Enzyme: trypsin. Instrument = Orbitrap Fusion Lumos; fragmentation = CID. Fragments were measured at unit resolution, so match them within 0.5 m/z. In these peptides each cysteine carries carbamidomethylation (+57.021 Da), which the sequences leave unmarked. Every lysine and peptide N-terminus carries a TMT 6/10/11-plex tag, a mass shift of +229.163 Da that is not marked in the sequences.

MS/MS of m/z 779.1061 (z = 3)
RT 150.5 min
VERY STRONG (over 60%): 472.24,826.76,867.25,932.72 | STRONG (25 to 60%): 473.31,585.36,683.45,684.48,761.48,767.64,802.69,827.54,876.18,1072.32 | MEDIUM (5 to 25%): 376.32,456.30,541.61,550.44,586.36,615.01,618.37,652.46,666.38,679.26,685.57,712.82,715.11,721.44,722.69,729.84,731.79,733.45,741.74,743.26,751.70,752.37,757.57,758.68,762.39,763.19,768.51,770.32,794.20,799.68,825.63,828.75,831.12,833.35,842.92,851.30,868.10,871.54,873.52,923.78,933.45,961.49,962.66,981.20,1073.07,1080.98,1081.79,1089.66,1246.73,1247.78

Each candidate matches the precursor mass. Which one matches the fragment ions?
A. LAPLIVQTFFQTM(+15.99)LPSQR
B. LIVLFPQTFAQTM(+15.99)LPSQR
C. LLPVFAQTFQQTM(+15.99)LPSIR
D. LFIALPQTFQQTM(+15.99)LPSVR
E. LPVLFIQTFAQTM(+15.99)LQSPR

LLPVFAQTFQQTM(+15.99)LPSIR, candidate C. Ion matches (b and y): 2 for A, 2 for B, 13 for C, 3 for D and 5 for E.

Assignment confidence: secure, 99%
Assigned peaks: 456.30: b2+, 472.24: y4+, 473.31: y4+ iso1, 585.36: y5+, 586.36: y5+ iso1, 615.01: b9-H2O++, 652.46: b4+, 733.45: y12++, 752.37: b11++, 799.68: b5+, 802.69: b12++, 833.35: y7+, 842.92: y14++, 867.25: b13-H2O++, 876.18: b13++, 932.72: b14++, 961.49: y8+, 981.20: b15++, 1072.32: b17-H2O++, 1080.98: b17++, 1089.66: y9+, 1246.73: b9+